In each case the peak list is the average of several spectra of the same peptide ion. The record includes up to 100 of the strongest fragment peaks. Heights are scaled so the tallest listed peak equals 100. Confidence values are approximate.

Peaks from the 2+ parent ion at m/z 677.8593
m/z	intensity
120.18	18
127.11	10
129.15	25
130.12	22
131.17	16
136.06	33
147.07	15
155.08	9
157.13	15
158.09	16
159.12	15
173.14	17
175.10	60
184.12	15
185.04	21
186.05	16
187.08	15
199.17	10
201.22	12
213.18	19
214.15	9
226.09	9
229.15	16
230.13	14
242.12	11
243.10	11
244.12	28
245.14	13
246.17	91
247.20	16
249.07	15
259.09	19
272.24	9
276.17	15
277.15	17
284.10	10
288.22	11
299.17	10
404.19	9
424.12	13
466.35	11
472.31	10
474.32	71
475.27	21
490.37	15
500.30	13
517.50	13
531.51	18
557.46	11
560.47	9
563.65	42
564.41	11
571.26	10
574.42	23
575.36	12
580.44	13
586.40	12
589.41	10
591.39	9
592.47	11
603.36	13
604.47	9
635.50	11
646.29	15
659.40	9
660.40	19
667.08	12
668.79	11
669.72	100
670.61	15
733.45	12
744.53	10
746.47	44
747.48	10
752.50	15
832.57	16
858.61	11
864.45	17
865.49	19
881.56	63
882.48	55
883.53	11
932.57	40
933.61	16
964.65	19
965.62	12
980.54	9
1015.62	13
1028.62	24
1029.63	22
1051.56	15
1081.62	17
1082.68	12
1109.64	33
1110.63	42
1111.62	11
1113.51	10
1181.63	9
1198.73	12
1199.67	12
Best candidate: RFSVLYDVEAR
Certainty: 99%
Formula: C61H95N17O18
Monoisotopic mass: 1353.7041 Da
Bond coverage: 10 of 10
Stretches of unproven order: none
Fragment annotation: immonium F at 120.18, a1+ at 129.15, immonium Y at 136.06, y1-H2O+ at 157.13, y1+ at 175.10, y2-NH3+ at 229.15, y2+ at 246.17, a2+ at 276.17, b4-H2O+ at 472.31, y4+ at 474.32, y4+ 13C at 475.27, b4+ at 490.37, b5-NH3+ at 586.40, y5+ at 589.41, b5+ at 603.36, prec-NH3++ at 669.72, y6+ at 752.50, b7-NH3+ at 864.45, y7+ at 865.49, b7+ at 881.56, y8+ at 964.65, y8+ 13C at 965.62, b8+ at 980.54, y9+ at 1051.56, b9+ at 1109.64, y10-NH3+ at 1181.63, y10+ at 1198.73

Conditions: Sample source (organism): Zea mays. Fragmentation by HCD. Fragments were measured at unit resolution, so match them within 0.5 m/z.